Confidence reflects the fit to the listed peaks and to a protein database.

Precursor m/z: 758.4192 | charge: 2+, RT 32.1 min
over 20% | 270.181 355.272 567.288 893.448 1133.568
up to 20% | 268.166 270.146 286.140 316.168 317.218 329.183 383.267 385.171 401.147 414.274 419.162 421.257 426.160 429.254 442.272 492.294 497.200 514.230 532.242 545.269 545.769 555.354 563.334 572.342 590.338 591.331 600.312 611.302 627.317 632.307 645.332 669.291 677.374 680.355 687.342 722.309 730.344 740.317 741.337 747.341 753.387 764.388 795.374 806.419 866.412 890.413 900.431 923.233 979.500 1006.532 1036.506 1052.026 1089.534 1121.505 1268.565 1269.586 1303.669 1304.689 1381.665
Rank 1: LVGLPGIAYVC(cam)EPK (confidence 99%)
Mods: carbamidomethylation on C11
Molecular formula: C70H114N16O19S
Explained intensity: 40%
Backbone bonds with an ion: 8 of 13
Neutral mass: 1514.824 Da
Order not shown by the fragments: L1-V2, V10-K14
Ion assignments:
| m/z | ion |
|---|---|
| 268.166 | int. GLP |
| 270.181 | b(3) |
| 355.272 | a(4) |
| 383.267 | b(4) |
| 567.288 | y(10) 2+ |
| 632.307 | y(5) |
| 795.374 | y(6) |
| 866.412 | y(7) |
| 979.500 | y(8) |
| 1036.506 | y(9) |
| 1133.568 | y(10) |
| 1303.669 | y(12) |

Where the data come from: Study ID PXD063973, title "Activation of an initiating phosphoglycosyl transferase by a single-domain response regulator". organism=Myxococcus xanthus DK 1622. Conditions of this sample: strain: DK1622 background; material: cells. Protease for the digest: trypsin. Instrument: Orbitrap Exploris 480, HCD.